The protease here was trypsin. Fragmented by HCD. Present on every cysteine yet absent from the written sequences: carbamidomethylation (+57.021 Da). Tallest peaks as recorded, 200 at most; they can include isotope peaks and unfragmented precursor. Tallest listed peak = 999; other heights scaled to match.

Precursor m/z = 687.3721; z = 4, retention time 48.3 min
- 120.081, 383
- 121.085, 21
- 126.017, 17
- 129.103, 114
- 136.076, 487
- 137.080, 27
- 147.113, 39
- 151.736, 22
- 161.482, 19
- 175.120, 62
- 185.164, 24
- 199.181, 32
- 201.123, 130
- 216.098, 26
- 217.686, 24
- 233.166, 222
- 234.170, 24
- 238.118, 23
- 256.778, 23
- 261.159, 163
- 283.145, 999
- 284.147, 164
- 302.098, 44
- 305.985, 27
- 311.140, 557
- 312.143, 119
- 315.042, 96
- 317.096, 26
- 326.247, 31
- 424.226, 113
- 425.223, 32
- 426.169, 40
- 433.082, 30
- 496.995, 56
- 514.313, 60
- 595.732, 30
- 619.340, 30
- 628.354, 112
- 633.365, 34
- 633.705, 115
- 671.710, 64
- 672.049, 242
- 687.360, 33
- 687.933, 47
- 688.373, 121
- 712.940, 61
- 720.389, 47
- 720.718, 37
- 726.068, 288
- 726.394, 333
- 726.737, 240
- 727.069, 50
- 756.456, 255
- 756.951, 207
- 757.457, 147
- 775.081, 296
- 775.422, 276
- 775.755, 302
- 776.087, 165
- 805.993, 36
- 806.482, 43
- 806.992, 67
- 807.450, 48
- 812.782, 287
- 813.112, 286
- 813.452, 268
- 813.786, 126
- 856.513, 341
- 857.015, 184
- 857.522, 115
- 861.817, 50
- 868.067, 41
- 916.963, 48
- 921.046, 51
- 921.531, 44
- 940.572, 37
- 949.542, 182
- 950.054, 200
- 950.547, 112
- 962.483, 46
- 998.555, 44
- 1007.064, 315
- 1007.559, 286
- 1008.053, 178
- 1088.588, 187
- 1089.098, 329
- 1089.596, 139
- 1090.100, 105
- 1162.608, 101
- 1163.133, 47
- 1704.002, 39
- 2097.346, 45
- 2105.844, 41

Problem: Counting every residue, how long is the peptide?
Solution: It has 24 residues.

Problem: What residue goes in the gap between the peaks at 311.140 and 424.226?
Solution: Taking the difference yields 113.086, in agreement with leucine or isoleucine (L/I), residue mass 113.084.

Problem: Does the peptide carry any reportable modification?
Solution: No, none.

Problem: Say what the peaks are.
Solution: 175.120 y1 | 514.313 y4 | 628.354 y5 | 756.456 y6 | 940.572 y8 | 712.940 y13++ | 805.993 y15++ | 856.513 y16++ | 921.046 y17++ | 949.542 y18++ | 633.365 y18+++ | 1007.064 y19++ | 671.710 y19+++ | 1088.588 y20++ | 726.068 y20+++ | 775.081 y21+++ | 812.782 y22+++ | 861.817 y23+++ | 311.140 b2 | 424.226 b3 | 998.555 y19-NH3++ | 283.145 a2 | 201.123 int(TV) | 233.166 int(FL-CO) | 261.159 int(FL) | 302.098 int(DGE) | 426.169 int(FYD) | 120.081 immonium F | 136.076 immonium Y | 121.085 immonium F isotope | 137.080 immonium Y isotope | 234.170 int(FL-CO) isotope | 284.147 a2 isotope | 312.143 b2 isotope | 757.457 y6 isotope | 775.422 y21+++ isotope | 775.755 y21+++ 2nd isotope | 776.087 y21+++ 3rd isotope | 813.112 y22+++ isotope | 813.452 y22+++ 2nd isotope | 813.786 y22+++ 3rd isotope | 857.015 y16++ isotope | 857.522 y16++ 2nd isotope | 1007.559 y19++ isotope | 1008.053 y19++ 2nd isotope | 1089.098 y20++ isotope | 1089.596 y20++ 2nd isotope | 1090.100 y20++ 3rd isotope

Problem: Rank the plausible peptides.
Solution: YFLFYDGETVSGKVSLALKNPNKR
Chance of being right: 99%

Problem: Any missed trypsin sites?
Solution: 3, located after K13, K19 and K23.

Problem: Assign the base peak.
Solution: The peak at m/z 283.145 belongs to a2, i.e. the first 2 residues (YF), charge 1+, minus CO.

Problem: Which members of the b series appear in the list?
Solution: b2 and b3.